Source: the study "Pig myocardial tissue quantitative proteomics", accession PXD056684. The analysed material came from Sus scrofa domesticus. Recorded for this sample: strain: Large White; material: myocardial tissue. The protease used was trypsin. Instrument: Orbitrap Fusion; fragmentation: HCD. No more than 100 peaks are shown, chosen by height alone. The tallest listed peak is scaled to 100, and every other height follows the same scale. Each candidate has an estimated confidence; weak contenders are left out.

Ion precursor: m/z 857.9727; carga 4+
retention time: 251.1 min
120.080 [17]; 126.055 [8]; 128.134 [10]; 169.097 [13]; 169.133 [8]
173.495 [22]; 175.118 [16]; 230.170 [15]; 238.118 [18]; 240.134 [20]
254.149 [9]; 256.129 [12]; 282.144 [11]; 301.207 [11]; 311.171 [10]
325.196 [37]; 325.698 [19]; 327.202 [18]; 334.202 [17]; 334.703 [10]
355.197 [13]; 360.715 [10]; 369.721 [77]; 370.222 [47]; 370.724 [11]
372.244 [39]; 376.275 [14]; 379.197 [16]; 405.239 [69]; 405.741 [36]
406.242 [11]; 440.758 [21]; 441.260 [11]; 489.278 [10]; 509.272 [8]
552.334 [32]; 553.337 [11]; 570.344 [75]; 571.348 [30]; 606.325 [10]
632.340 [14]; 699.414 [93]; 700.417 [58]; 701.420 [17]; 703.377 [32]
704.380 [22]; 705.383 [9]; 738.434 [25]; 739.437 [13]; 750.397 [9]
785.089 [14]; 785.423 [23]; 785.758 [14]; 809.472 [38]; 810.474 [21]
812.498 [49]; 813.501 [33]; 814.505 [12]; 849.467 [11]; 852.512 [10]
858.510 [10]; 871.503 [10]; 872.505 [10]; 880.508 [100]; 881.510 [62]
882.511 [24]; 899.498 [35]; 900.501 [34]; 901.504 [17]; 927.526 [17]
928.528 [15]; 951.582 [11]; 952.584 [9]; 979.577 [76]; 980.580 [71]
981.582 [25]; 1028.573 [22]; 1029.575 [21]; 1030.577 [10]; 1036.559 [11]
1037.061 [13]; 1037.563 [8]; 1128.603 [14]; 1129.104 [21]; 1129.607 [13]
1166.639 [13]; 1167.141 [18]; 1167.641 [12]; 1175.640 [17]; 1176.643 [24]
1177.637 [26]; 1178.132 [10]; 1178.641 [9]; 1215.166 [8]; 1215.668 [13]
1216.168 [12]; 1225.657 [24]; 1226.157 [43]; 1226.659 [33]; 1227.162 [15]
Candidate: not identified
Measured neutral mass: 3427.862 Da